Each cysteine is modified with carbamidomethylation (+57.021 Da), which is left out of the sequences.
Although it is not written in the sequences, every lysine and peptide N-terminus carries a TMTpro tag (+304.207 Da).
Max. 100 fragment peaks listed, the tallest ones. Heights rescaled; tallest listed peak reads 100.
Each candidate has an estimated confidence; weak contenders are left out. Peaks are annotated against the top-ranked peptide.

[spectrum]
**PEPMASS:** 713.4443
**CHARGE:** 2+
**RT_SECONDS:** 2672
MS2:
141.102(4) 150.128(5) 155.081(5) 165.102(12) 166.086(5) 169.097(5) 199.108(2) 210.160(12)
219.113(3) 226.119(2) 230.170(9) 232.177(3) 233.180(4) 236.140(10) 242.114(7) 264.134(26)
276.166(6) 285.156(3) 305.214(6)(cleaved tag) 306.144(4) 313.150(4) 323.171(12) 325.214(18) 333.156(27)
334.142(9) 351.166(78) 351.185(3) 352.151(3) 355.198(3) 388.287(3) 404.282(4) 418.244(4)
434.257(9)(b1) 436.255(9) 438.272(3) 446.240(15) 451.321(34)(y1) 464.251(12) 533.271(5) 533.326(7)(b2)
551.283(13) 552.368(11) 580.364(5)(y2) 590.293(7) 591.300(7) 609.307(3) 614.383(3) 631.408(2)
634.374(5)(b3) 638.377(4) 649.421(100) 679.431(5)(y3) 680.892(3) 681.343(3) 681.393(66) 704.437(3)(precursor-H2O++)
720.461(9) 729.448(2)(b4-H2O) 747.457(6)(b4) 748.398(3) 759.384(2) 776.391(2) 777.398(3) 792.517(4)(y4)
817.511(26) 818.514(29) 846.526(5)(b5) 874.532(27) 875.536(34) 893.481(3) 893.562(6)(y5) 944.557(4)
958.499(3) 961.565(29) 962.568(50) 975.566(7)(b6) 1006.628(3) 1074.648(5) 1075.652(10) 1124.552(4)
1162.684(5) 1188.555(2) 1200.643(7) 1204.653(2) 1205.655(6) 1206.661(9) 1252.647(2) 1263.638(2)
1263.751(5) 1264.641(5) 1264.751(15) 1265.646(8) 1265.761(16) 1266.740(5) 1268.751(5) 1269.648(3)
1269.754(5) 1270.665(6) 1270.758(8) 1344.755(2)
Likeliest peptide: EVTIVEK
Est. probability: 90%
Other candidates: none close
Modified residues: only the fixed ones; Molecular formula: C52[13C]14H114N10[15N]4O19; Monoisotopic mass: 1424.8736 Da; Precursor error: +0.3 ppm; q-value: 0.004; Neutral mass: 1424.874 Da; Residues whose order the peaks leave open: none

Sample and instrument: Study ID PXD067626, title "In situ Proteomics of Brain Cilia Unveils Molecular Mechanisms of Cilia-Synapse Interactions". Source organism: Mus musculus. Recorded for this sample: extract: streptavidin-enriched biotinylated proteins; fraction: fraction 5. Proteins were proteolysed with trypsin. The fragments were produced by HCD.